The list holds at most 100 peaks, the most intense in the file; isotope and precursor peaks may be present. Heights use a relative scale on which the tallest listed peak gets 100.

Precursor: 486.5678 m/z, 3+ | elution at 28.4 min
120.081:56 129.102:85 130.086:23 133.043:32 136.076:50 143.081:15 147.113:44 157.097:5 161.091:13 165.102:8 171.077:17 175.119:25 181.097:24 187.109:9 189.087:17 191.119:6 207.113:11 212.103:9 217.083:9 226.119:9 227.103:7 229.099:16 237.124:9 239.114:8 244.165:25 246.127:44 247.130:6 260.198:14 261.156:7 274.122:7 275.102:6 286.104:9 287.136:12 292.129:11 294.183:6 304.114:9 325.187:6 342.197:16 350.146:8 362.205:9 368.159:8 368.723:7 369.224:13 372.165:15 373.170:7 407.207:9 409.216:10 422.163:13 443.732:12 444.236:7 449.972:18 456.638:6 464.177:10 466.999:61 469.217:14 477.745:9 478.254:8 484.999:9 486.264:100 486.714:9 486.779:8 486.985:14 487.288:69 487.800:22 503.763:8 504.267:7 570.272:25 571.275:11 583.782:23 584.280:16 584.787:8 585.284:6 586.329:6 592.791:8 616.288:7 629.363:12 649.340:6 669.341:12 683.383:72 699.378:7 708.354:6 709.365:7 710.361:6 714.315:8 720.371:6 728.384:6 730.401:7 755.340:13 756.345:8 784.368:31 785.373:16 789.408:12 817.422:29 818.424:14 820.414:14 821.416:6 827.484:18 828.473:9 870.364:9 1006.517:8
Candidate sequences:
  C[Carbamidomethyl]LETHPNLMTNK (0.99)
Modified residues: carbamidomethylation on C1 | Monoisotopic mass: 1456.6803 Da | Precursor mass error: +0.9 ppm | Explained intensity: 24% | Protein match: Protein Z, vitamin K-dependent plasma glycoprotein a (proza, A0A8C4GXA1) | Residues whose order the peaks leave open: E3-T4, N7-M9
Assigned peaks:
- y1-H2O, 129.102
- y1-NH3, 130.086
- a1, 133.043
- y1, 147.113
- a2, 246.127
- a2+i, 247.130
- y2, 261.156
- b2, 274.122
- y3, 362.205
- y7(2+), 409.216
- y8(2+), 477.745
- y10-H2O(2+), 583.782
- y10-H2O(2+)+i, 584.280
- y10-H2O(2+)+2i, 584.787
- y10-H2O(2+)+3i, 585.284
- y10(2+), 592.791
- y11(2+), 649.340
- y6, 720.371
- y7, 817.422
- y7+i, 818.424

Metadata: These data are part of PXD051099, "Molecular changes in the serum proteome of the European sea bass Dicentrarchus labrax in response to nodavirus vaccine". Origin (species): Dicentrarchus labrax. Sample details: material: blood serum. The protease used was trypsin. Instrument = Orbitrap Exploris 480.